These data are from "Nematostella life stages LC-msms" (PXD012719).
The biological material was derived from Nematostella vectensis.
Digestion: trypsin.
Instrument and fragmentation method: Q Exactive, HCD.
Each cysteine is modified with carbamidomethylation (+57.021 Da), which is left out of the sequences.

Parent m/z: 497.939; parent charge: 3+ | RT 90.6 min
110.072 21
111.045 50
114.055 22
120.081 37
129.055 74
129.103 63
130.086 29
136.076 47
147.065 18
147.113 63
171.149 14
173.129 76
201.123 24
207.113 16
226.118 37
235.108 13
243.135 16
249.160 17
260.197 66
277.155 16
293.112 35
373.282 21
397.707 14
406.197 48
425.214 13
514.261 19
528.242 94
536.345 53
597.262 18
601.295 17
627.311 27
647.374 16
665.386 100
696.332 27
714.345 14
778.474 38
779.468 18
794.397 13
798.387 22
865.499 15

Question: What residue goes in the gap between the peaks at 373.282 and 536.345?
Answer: The observed gap, 163.063, agrees with the residue mass of tyrosine (Y), 163.063.

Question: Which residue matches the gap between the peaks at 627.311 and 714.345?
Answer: Subtraction gives 87.034, which matches the residue mass of serine (S) (87.032).

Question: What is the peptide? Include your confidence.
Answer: [Acetyl]-ANKGDVSIEYIIK
Match confidence: firm
Alternative assignments: none

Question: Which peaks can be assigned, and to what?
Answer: 114.055 (b1), 129.103 (y1-18), 130.086 (y1-17), 136.076 (Y immonium), 147.113 (y1), 173.129 (SI-28 internal), 201.123 (SI internal), 207.113 (b4(2+)), 243.135 (IE internal), 249.160 (YI-28 internal), 260.197 (y2), 277.155 (YI internal), 293.112 (EY internal), 373.282 (y3), 406.197 (IEY internal), 528.242 (b5), 536.345 (y4), 627.311 (b6), 647.374 (y5-18), 665.386 (y5), 696.332 (b7-18), 714.345 (b7), 778.474 (y6), 865.499 (y7)

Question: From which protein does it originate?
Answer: Uncharacterized protein (NEMVEDRAFT_v1g248763, A7T5Y5), residues 2 to 14; number of other genes with the same peptide: 1.

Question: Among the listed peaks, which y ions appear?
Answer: y1, y2, y3, y4, y5, y6 and y7.